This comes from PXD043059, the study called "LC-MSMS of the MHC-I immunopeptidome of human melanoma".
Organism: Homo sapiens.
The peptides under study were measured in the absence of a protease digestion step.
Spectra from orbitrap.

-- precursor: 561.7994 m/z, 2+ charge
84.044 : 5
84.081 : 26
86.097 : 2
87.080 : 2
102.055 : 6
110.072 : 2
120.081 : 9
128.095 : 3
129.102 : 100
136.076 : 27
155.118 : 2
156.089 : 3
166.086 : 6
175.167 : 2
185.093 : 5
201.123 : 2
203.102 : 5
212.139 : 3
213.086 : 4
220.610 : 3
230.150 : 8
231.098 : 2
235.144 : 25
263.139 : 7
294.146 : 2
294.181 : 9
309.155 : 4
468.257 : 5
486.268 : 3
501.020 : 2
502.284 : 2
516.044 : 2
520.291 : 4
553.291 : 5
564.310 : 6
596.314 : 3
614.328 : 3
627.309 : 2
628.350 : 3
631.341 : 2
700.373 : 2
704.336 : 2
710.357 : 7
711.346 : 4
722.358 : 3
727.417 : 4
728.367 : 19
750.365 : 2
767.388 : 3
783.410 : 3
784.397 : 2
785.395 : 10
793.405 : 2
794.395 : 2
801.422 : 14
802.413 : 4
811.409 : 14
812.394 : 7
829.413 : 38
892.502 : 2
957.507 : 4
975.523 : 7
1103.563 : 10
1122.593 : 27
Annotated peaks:
m/z 166.09: y1 +F
m/z 294.18: y2 +K
m/z 892.50: y7
m/z 231.10: b2 +ET
m/z 486.27: b4 +VR
m/z 614.33: b5 +Q
m/z 728.37: b6 +N
m/z 829.41: b7 +T
m/z 957.51: b8 +K
m/z 213.09: b2-H2O
m/z 468.26: b4-H2O
m/z 596.31: b5-H2O
m/z 710.36: b6-H2O
m/z 711.35: b6-NH3
m/z 811.41: b7-H2O
m/z 812.39: b7-NH3
m/z 102.06: a1
m/z 203.10: a2
m/z 700.37: a6
m/z 801.42: a7
m/z 553.29: parent-NH3++
m/z 1122.59: parent
m/z 84.04: E-H2O immonium
m/z 84.08: K-NH3 immonium
m/z 120.08: F immonium
ID: ETVRQNTKF
P(correct): 99%
Calculated monoisotopic mass: 1121.5829 Da
Bonds covered: 6 of 8
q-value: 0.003
Protein: Lymphoid-specific helicase (HELLS, Q9NRZ9)
Organism: Homo sapiens
Order taken from the database: E1-T2, V3-R4